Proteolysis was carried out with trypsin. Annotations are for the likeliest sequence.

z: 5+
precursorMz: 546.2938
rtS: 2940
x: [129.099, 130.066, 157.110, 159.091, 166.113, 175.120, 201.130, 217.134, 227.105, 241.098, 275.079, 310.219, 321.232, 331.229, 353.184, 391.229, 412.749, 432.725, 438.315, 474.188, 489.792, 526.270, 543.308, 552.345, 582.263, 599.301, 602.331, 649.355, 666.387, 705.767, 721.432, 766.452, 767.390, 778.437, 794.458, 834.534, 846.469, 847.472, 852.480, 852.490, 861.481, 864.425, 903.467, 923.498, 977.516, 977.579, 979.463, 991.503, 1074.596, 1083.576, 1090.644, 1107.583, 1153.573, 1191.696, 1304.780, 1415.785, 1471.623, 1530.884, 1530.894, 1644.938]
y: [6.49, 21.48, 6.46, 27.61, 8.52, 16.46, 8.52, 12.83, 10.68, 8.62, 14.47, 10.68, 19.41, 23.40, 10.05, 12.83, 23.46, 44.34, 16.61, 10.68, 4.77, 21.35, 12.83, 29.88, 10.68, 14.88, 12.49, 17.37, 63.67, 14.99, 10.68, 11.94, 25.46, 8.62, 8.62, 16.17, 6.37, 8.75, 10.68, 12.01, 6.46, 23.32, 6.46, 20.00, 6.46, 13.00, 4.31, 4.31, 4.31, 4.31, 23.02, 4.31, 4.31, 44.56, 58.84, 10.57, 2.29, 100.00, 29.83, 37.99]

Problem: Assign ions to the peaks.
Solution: 175.120 [y1]; 331.229 [y2]; 166.113 [y2++]; 543.308 [y4]; 977.579 [y8]; 1090.644 [y9]; 1191.696 [y10]; 1304.780 [y11]; 1530.884 [y13]; 1644.938 [y14]; 602.331 [y15+++]; 438.315 [b4]; 552.345 [b5]; 666.387 [b6]; 852.480 [b7]; 923.498 [b8]; 1083.576 [b9]; 599.301 [b10++]; 157.110 [y1-H2O]; 526.270 [y4-NH3]; 846.469 [y7-H2O]; 847.472 [y7-NH3]; 1415.785 [y12-H2O]; 321.232 [b3-H2O]; 649.355 [b6-NH3]; 227.105 [int PE]; 275.079 [int C(+57.02)N]; 310.219 [int PLV]; 159.091 [immonium W]

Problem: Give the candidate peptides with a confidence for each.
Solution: KPLVNNWAC(+57.02)NPELTLIAHLPDRR - 0.99

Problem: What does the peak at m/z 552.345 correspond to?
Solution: You are looking at b5 at m/z 552.345, which corresponds to the first 5 residues (KPLVN), charge 1+.

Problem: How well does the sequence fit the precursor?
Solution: By calculation the m/z is 546.2961, which means an error of -4.1 ppm.

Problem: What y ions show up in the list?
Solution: y1, y2, y4, y8, y9, y10, y11, y13, y14 and y15.